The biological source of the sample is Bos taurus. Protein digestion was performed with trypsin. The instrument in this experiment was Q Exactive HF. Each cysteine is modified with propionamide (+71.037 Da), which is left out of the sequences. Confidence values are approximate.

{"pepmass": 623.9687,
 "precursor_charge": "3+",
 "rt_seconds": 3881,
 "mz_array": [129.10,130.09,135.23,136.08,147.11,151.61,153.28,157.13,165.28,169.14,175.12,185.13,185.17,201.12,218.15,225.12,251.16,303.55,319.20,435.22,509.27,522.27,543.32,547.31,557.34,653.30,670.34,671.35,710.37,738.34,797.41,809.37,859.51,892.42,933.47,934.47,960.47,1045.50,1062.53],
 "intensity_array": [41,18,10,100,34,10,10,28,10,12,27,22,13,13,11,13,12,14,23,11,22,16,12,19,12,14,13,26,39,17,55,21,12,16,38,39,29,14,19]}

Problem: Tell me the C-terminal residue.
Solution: K = lysine.

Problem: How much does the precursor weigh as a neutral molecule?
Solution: Take the m/z, subtract 1.00728, multiply what remains by 3, and you get 1868.884 Da.

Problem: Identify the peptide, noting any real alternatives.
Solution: KEFDFAATYSYLDTAK (99%)

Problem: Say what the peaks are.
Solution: 147.11 y1, 218.15 y2, 319.20 y3, 547.31 y5, 710.37 y6, 797.41 y7, 960.47 y8, 738.34 b6, 129.10 y1-H2O, 130.09 y1-NH3, 201.12 y2-NH3, 892.42 b8-H2O, 653.30 b11-H2O++, 136.08 imm. Y

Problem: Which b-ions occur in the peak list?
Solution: b6.

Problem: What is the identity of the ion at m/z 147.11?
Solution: m/z 147.11 is assigned as y1, that is, the last residue (K), charge 1+.

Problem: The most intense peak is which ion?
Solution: At m/z 136.08: imm. Y, corresponding to the immonium ion of tyrosine.

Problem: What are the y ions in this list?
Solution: y1, y2, y3, y5, y6, y7 and y8.